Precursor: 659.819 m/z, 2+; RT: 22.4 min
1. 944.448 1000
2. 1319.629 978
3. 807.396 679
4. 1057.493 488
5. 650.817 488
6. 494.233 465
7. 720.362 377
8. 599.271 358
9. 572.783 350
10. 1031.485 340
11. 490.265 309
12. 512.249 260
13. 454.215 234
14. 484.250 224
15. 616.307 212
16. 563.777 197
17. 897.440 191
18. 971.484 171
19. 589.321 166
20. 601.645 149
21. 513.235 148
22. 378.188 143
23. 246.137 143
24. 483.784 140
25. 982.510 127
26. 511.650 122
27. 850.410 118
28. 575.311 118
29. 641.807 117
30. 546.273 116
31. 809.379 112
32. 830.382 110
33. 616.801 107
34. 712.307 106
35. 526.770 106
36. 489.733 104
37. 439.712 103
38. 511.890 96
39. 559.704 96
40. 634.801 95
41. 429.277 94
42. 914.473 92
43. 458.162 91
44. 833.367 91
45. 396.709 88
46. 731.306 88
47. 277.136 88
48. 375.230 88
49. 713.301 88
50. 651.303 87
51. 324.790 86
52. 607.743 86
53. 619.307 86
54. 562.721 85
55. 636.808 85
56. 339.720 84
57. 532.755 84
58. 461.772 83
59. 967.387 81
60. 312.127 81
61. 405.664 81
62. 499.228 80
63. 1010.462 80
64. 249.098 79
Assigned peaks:
490.27 y4
589.32 y5 +V
720.36 y6 +M
807.40 y7 +S
944.45 y8 +H
1031.49 y9 +S
572.78 y10(2+) +L
616.31 y11(2+) +S
512.25 b5
599.27 b6 +S
1057.49 b10
563.78 y10-18(2+)
494.23 b5-18
712.31 b7-18
484.25 a5
650.82 parent-18(2+)
651.30 parent-17(2+)
312.13 internal-SHS
Interpretation: SSLSHSMVIDSR
How sure: very strong
Modifications: none
Bond coverage: 9 of 11
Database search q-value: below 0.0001
Protein: Sorting and assembly machinery component 50 homolog (SAMM50, Q2HJ55)
Observed mass: 1317.623 Da
Order not fixed by the main ion series: I9-D10, S11-R12

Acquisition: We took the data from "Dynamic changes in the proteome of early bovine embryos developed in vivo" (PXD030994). The sample analysed here came from Bos taurus. Sample details: strain: Holstein (donor dams); material: pooled embryos; setting: developed in vivo; time: blastocyst. Protein digestion was performed with trypsin. The mass spectrometer was timsTOF Pro.